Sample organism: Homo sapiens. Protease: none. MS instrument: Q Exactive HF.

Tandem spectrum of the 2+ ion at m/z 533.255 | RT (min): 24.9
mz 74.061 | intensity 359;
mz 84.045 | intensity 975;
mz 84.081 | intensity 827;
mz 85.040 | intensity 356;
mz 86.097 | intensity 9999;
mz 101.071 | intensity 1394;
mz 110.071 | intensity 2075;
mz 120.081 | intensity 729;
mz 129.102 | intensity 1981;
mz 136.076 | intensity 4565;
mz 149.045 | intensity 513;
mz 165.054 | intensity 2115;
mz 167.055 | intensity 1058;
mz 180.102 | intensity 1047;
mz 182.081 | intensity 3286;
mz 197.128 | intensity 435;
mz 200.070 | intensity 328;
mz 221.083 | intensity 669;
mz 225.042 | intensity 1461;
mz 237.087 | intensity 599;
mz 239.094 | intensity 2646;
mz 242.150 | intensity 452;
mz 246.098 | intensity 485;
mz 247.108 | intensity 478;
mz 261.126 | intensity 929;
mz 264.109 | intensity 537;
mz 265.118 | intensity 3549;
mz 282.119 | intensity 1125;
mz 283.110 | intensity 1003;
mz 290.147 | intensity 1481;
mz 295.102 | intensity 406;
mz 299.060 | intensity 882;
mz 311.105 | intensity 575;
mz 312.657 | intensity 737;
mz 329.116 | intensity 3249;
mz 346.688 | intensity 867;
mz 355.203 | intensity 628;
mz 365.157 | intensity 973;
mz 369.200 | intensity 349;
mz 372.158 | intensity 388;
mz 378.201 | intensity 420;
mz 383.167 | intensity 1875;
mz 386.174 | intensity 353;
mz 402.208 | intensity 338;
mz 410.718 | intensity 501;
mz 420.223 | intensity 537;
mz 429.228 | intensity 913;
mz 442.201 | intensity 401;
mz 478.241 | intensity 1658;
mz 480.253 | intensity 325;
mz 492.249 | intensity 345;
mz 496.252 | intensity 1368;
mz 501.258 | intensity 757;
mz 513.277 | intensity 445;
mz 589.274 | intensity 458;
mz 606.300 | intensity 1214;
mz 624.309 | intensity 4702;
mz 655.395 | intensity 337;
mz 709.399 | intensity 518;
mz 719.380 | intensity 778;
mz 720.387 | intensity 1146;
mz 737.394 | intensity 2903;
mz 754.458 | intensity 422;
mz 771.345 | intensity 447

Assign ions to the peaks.
imm(T): 74.061
imm(Q-NH3): 84.045
imm(L/I): 86.097
imm(Q): 101.071
imm(H): 110.071
imm(Y): 136.076
y1: 182.081
IQ internal: 242.150
IM(ox) internal: 261.126
b3-H2O: 264.109
y2-CH4SO: 265.118
b3: 282.119
y2-H2O: 311.105
b6++: 312.657
y2: 329.116
b4-H2O: 365.157
b7++: 369.200
y3-CH4SO: 378.201
b4: 383.167
y3: 442.201
b5-H2O: 478.241
HTIQ internal: 480.253
b5: 496.252
precursor-CH4SO++: 501.258
b6-H2O: 606.300
b6: 624.309
a7: 709.399
b7-H2O: 719.380
y6-CH4SO: 720.387
b7: 737.394

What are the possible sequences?
GSHTIQIM(ox)Y
ID confidence: 99%